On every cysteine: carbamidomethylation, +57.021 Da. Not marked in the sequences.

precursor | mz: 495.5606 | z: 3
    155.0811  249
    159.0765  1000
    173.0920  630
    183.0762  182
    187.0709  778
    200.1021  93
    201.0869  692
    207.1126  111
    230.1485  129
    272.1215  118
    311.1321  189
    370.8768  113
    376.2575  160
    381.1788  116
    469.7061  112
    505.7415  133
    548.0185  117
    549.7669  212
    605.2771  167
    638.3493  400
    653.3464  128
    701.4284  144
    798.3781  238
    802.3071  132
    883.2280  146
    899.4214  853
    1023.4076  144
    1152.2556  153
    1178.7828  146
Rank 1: GEAEAQTCFDTKK, probability 0.99
Modified residues: only the fixed ones
Bond coverage: 6 of 12
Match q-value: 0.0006
Neutral mass: 1483.660 Da
Residues whose order the peaks leave open: G1-E2, A3-E4, A5-Q6, F9-D10, T11-K13
Peak labels: a2 at 159.0765 | int(EA-CO) at 173.0920 | int(EA-H2O) at 183.0762 | b2 at 187.0709 | int(AQ) at 200.1021 | int(EA) at 201.0869 | int(TK) at 230.1485 | int(AEA) at 272.1215 | y3 at 376.2575 | y8-NH3++ at 505.7415 | y9++ at 549.7669 | y10-H2O++ at 605.2771 | y5 at 638.3493 | y6 at 798.3781 | y7 at 899.4214

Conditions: The biological material was derived from Salmo salar. Experimental condition: material: blood plasma. Proteins were digested with trypsin. MS/MS acquired on Q Exactive.